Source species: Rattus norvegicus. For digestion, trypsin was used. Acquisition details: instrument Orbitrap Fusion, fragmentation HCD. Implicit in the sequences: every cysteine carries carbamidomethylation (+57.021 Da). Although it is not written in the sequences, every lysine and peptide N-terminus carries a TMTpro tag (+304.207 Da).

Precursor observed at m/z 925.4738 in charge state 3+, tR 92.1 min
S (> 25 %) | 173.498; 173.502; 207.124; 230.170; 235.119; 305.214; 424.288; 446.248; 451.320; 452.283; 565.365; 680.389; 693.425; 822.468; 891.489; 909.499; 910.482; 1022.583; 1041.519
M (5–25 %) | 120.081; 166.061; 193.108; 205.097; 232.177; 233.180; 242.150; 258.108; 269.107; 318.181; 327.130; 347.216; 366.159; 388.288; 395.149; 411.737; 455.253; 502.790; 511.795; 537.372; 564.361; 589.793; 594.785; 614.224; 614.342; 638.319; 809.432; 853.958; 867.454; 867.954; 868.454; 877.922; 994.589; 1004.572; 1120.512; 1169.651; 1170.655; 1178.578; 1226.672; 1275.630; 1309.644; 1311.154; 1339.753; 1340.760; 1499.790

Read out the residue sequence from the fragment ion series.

The neutral mass is 2773.400 Da for the 3+ precursor at m/z 925.4738.

y series, C-terminal residue first, counted from water plus a proton (19.018):
y1 451.320: +432.302 = K(+304.21)
y3 680.389: +229.069 = possibly D + N (order not shown)
y4 809.432: +129.043 = E
y5 910.482: +101.050 = T
y6 1041.519: +131.037 = M
y7 1178.578: +137.059 = H
y8 1275.630: +97.052 = P
How far from the last y ion to MH+? 1498.78 = a gap of unknown composition

The b series is read from the N-terminus and starts from a proton (1.007):
b1 452.283: +451.276 = F with the terminal +304.21
b2 565.365: +113.082 = L/I
b3 693.425: +128.060 = Q
b4 822.468: +129.043 = E
b5 909.499: +87.031 = S
b6 1022.583: +113.084 = L/I
b7 1169.651: +147.068 = F
b8 1226.672: +57.021 = G
b9 1339.753: +113.081 = L/I
b10 1499.790: +160.037 = C(+57.02)

What the steps support is FLQESLFGLCPHMTE(229.069 Da)K; they leave the rest open. Any L could be I.

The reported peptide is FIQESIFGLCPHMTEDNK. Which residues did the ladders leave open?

Gap 229.069 -> DN (229.070)
Whole peptide: calculated 2773.406 Da, measured 2773.400.

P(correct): 0.99
Annotated peaks:
* 120.081 = immonium F
* 205.097 = int. FG
* 207.124 = int. PH-CO
* 235.119 = int. PH
* 242.150 = int. IQ
* 258.108 = int. QE
* 269.107 = int. HM
* 305.214 = whole tag
* 318.181 = int. IFG
* 366.159 = int. PHM
* 395.149 = int. CPH
* 424.288 = a1
* 451.320 = y1
* 452.283 = b1
* 537.372 = a2
* 565.365 = b2
* 589.793 = y7++
* 638.319 = y8++
* 680.389 = y3
* 693.425 = b3
* 809.432 = y4
* 822.468 = b4
* 867.454 = b12++
* 867.954 = b12++ isotope
* 868.454 = b12++ 2nd isotope
* 891.489 = b5-H2O
* 909.499 = b5
* 910.482 = y5
* 994.589 = a6
* 1004.572 = b6-H2O
* 1022.583 = b6
* 1041.519 = y6
* 1169.651 = b7
* 1170.655 = b7 isotope
* 1178.578 = y7
* 1226.672 = b8
* 1275.630 = y8
* 1339.753 = b9
* 1340.760 = b9 isotope
* 1499.790 = b10